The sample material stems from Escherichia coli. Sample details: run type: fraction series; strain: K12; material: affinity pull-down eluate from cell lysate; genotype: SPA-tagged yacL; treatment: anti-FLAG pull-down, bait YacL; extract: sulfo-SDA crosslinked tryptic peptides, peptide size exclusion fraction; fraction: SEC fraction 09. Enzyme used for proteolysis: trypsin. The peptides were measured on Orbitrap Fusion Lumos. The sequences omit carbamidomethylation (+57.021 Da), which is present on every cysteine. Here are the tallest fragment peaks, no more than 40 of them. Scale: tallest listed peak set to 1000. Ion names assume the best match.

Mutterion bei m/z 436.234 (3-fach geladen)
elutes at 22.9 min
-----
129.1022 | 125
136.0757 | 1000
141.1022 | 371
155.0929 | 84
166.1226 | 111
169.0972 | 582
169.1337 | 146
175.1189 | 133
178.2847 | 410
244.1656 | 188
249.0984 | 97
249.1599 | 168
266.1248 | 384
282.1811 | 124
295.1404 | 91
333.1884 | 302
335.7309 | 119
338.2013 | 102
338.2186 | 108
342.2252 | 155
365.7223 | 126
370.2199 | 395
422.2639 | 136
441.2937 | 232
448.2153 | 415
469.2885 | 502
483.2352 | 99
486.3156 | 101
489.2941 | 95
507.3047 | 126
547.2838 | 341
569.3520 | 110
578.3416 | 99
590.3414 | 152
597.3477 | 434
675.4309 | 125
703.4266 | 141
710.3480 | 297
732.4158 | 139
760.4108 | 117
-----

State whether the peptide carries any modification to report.
None.

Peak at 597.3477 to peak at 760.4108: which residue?
Here the gap is 163.0631, a match for tyrosine (Y) with its residue mass of 163.0633.

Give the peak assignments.
136.0757 imm. Y, 175.1189 y1, 333.1884 y3, 342.2252 a4, 370.2199 b4, 441.2937 a5, 448.2153 y4, 469.2885 b5, 547.2838 y5, 569.3520 a6, 597.3477 b6, 710.3480 y6, 732.4158 a7, 760.4108 b7

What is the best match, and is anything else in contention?
RGGVVQYVDASR
Probability: 99%

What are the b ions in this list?
b4, b5, b6 and b7.

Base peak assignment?
m/z 136.0757 corresponds to imm. Y, i.e. the immonium ion of tyrosine.